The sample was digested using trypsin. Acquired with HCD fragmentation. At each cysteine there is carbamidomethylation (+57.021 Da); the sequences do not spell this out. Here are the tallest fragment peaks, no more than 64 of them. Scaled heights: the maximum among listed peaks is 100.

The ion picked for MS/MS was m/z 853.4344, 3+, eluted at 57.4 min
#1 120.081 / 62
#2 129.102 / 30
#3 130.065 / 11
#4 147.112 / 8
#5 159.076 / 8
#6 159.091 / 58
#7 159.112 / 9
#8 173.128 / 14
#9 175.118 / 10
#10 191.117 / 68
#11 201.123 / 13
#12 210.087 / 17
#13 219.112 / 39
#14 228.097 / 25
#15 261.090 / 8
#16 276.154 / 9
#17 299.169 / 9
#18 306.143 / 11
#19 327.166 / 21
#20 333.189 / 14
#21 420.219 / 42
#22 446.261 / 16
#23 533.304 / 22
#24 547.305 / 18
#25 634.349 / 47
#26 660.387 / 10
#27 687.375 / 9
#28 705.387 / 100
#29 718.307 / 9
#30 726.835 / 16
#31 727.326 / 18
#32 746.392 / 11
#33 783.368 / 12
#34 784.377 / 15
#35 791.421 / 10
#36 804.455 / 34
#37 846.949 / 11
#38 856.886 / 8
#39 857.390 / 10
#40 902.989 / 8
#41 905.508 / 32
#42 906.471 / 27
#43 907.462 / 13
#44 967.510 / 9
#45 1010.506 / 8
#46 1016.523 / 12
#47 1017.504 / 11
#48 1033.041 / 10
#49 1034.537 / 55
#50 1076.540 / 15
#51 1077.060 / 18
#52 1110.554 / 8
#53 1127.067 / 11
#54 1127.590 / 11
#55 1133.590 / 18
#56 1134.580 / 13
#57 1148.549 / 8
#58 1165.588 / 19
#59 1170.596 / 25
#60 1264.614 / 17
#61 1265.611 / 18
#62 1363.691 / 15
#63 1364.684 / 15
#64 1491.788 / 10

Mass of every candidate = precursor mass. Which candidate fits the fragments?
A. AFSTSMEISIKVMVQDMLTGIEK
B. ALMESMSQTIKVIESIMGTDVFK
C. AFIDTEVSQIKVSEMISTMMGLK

Best fit: A
The number of matched b and y ions is 21 for A, 1 for B and 4 for C.

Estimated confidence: 0.99
Fragment annotation:
- F immonium, 120.081
- y1-18, 129.102
- y1, 147.112
- a2, 191.117
- b2, 219.112
- y2, 276.154
- b3, 306.143
- y4, 446.261
- y5, 547.305
- y6, 660.387
- y13^2+, 746.392
- y7, 791.421
- y16^2+, 902.989
- y8, 906.471
- y17^2+, 967.510
- y9-18, 1016.523
- y9-17, 1017.504
- y18^2+, 1033.041
- y9, 1034.537
- y19^2+, 1076.540
- y20^2+, 1127.067
- y10, 1133.590
- y21^2+, 1170.596
- y11, 1264.614
- y11 13C, 1265.611
- y12, 1363.691
- y12 13C, 1364.684
- y13, 1491.788